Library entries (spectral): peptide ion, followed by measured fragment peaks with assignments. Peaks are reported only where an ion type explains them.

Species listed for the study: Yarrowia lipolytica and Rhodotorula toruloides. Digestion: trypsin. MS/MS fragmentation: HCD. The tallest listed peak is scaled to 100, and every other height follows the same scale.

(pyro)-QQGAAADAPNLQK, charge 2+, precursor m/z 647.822
129.10  27.3 y1-H2O; 130.09  13.9 y1-NH3; 147.11  36.1 y1; 240.10  14.5 b2
297.12  94.4 b3; 340.16  35.3 a4; 368.16  100.0 b4; 439.19  56.5 b5
599.35  48.7 y5; 670.39  53.5 y6; 785.42  65.9 y7; 856.45  76.1 y8
927.49  65.1 y9
Assignment confidence: very likely, 95%

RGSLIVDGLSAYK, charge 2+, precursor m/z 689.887
129.10  21.9 y1-H2O; 130.08  15.9 y1-NH3; 136.07  36.9 immonium Y; 147.11  40.3 y1
292.16  10.1 y2-H2O; 310.18  53.8 y2; 381.21  17.6 y3; 399.72  8.4 b8++
456.27  11.4 b9++; 468.24  16.5 y4; 490.78  22.9 b10-H2O++; 499.79  10.7 b10++
526.30  15.5 b11-H2O++; 527.33  11.4 b5; 626.40  14.7 b6; 638.35  46.3 y6
680.88  36.4 parent-H2O++; 681.37  38.7 parent-NH3++; 741.42  72.5 b7; 798.45  29.8 b8
883.53  12.8 a9; 911.53  24.7 b9; 980.55  22.0 b10-H2O; 998.56  28.2 b10
1041.60  26.1 a11; 1069.60  100.0 b11; 1204.67  19.7 a12; 1232.66  61.5 b12
Assignment confidence: near certain, 99%

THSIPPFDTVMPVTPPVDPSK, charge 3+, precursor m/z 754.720
169.13  6.7 internal-PV-CO; 197.13  9.2 internal-PV; 298.17  9.9 internal-SIP; 313.19  6.6 y3-H2O
331.20  9.2 y3; 370.20  5.8 y7++; 409.21  7.0 internal-PPVD; 421.22  7.5 b4-H2O
439.23  10.5 b4; 448.22  6.3 b8++; 457.21  7.1 internal-PPFD; 489.74  27.1 b9-H2O++
498.74  29.2 b9++; 509.78  6.7 y10-H2O++; 518.79  22.1 y10++; 539.27  21.6 b10-H2O++
548.27  5.4 b10++; 558.26  5.3 internal-PPFDT; 584.31  12.7 y11++; 657.32  6.4 internal-PPFDTV
739.40  52.0 y7; 780.41  5.3 b7; 840.44  25.0 y8; 895.43  5.5 b8
939.51  7.6 y9; 978.47  23.0 b9-H2O; 996.48  19.6 b9; 1036.57  100.0 y10
1077.53  6.9 b10-H2O; 1095.54  16.9 b10; 1167.60  23.4 y11; 1208.58  5.1 b11-H2O
1226.58  24.7 b11
Assignment confidence: near certain, 99%

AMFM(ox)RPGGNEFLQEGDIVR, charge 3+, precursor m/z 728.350
120.08  38.3 immonium F; 175.09  27.5 a2; 175.12  15.9 y1; 203.09  13.3 b2
387.27  17.1 y3; 399.71  14.5 y7-H2O++; 554.24  38.9 b10++; 559.32  54.4 y5
627.78  27.2 b11++; 653.29  18.1 b5; 684.31  14.5 b12++; 688.37  77.3 y6
799.40  22.7 y7-NH3; 816.42  100.0 y7; 843.94  9.9 y15++; 917.46  14.6 y16++
929.51  55.4 y8; 958.99  33.3 y17-CH4SO++; 982.48  10.7 y17-NH3++; 990.99  84.9 y17++
1107.47  35.4 b10; 1254.54  34.1 b11; 1367.62  13.1 b12
Assignment confidence: near certain, 99%

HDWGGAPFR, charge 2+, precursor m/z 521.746
110.07  59.6 immonium H; 175.12  10.3 y1; 235.08  3.6 b2-H2O; 253.09  70.8 b2
402.21  8.5 y3-NH3; 419.24  3.4 y3; 421.16  7.6 b3-H2O; 439.17  9.8 b3
512.74  19.4 parent-H2O++; 547.30  6.7 y5; 604.32  34.7 y6; 624.25  6.3 b6
790.40  100.0 y7; 905.43  79.3 y8
Assignment confidence: near certain, 99%

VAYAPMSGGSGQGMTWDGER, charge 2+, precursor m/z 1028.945
136.08  27.9 immonium Y; 143.12  3.9 a2; 153.10  3.0 b2-H2O; 171.11  7.2 b2
175.12  6.2 y1; 201.11  7.0 internal-PM-CO; 207.11  5.3 internal-AY-CO; 229.10  7.0 internal-PM
235.11  7.4 internal-AY; 306.14  5.5 internal-AYA; 316.13  6.7 internal-PMS; 334.18  46.6 b3
361.18  27.9 y3; 377.22  7.1 a4; 405.21  11.6 b4; 476.21  6.0 y4
662.29  9.2 y5; 712.80  3.5 y14++; 763.34  11.9 y6; 817.84  11.0 y16-H2O++
826.84  100.0 y16++; 853.35  4.0 y17-H2O++; 862.36  22.9 y17++; 894.38  3.0 y7
951.40  19.7 y8; 1079.46  3.9 y9; 1136.48  14.4 y10; 1223.51  8.9 y11
1280.53  12.4 y12; 1337.55  28.8 y13; 1424.58  34.1 y14; 1555.62  9.1 y15
1634.67  3.5 y16-H2O; 1635.65  3.1 y16-NH3; 1652.67  73.0 y16; 1723.71  5.9 y17
Assignment confidence: near certain, 99%